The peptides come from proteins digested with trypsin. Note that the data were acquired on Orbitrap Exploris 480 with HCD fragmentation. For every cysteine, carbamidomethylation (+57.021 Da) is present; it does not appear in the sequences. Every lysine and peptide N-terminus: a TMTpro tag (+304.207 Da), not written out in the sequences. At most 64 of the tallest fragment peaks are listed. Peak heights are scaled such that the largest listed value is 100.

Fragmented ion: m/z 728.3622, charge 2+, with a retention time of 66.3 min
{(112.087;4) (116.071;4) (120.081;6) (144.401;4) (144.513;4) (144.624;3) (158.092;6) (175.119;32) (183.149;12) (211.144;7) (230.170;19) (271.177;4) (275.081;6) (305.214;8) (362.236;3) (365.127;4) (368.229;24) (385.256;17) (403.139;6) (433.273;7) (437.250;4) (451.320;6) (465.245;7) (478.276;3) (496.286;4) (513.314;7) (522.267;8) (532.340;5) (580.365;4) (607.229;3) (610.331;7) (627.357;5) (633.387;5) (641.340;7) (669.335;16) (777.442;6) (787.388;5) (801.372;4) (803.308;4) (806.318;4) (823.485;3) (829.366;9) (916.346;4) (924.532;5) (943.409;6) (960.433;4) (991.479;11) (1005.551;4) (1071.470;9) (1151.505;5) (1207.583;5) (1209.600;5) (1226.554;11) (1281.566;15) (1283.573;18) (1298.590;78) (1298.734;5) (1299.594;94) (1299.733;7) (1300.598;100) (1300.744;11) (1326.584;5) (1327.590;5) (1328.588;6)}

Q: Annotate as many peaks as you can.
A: 112.087 = immonium R-NH3; 120.081 = immonium F; 158.092 = y1-NH3; 175.119 = y1; 271.177 = y2-NH3; 305.214 = cleaved tag; 365.127 = internal GFC; 368.229 = y3-NH3; 385.256 = y3; 403.139 = internal CNQ; 437.250 = a1; 465.245 = b1; 496.286 = y4-NH3; 513.314 = y4; 522.267 = b2; 610.331 = y5-NH3; 627.357 = y5; 641.340 = a3; 669.335 = b3; 787.388 = y6; 801.372 = a4; 829.366 = b4; 943.409 = b5; 991.479 = y8; 1071.470 = b6

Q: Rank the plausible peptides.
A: CGFCNQPIR, probability 99%
Probably co-isolated: GAVTGSVEK (2+), giving 433.273 = b2; 451.320 = y1; 532.340 = b3; 580.365 = y2; 633.387 = b4; 777.442 = b6; 823.485 = y5; 924.532 = y6; 1005.551 = b8